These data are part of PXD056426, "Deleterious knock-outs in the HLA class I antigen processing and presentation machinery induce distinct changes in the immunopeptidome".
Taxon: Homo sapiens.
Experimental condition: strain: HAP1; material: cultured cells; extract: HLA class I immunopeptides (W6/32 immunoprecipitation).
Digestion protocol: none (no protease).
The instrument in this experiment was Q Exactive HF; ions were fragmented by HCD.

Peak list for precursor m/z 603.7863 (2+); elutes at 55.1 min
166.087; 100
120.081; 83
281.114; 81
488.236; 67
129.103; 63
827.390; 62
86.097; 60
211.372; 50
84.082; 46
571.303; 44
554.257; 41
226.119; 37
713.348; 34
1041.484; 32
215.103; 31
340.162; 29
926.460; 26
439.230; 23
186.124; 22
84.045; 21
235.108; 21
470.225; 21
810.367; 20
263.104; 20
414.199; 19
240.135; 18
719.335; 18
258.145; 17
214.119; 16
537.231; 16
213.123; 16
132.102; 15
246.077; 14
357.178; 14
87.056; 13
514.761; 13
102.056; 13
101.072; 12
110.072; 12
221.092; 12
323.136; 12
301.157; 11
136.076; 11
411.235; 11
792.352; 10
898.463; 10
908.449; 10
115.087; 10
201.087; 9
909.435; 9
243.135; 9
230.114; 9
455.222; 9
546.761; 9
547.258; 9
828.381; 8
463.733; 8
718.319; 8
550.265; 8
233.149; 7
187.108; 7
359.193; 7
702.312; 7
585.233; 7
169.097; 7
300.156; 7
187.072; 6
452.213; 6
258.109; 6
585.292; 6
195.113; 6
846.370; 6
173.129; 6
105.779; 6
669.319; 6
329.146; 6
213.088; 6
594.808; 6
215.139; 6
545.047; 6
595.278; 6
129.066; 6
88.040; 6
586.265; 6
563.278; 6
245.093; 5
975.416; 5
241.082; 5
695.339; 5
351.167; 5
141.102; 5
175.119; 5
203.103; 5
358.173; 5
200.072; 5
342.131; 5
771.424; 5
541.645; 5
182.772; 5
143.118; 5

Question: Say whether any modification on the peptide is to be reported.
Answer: No reportable modification.

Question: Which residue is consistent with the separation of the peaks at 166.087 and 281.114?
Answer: The spacing of 115.027 matches aspartate (D), whose residue mass is 115.027.

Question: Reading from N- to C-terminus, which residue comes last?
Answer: Phenylalanine, F.

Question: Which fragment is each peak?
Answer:
166.087 → y(1)
120.081 → imm. F
281.114 → y(2)
488.236 → b(4)
827.390 → b(7)
84.082 → imm. K-17
554.257 → int. PQNVD
226.119 → int. PQ
713.348 → b(6)
1041.484 → b(9)
215.103 → int. VD
340.162 → int. PQN
926.460 → b(8)
439.230 → int. PQNV
186.124 → int. NV-28
84.045 → imm. E-18
470.225 → b(4)-18
810.367 → b(7)-17
263.104 → y(2)-18
414.199 → b(7)^2
240.135 → b(2)-18
719.335 → y(6)
258.145 → b(2)
214.119 → int. NV
357.178 → b(6)^2
87.056 → imm. N
102.056 → imm. E
101.072 → imm. Q
898.463 → a(8)
908.449 → b(8)-18
909.435 → b(8)-17
455.222 → b(8)-17^2
463.733 → b(8)^2
187.108 → int. VD-28
359.193 → b(3)
702.312 → y(6)-17
585.292 → b(5)
329.146 → int. NVD
595.278 → precursor-17^2
88.040 → imm. D
695.339 → b(6)-18

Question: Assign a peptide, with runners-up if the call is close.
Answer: {"KETEPQNVDF": "almost certain"}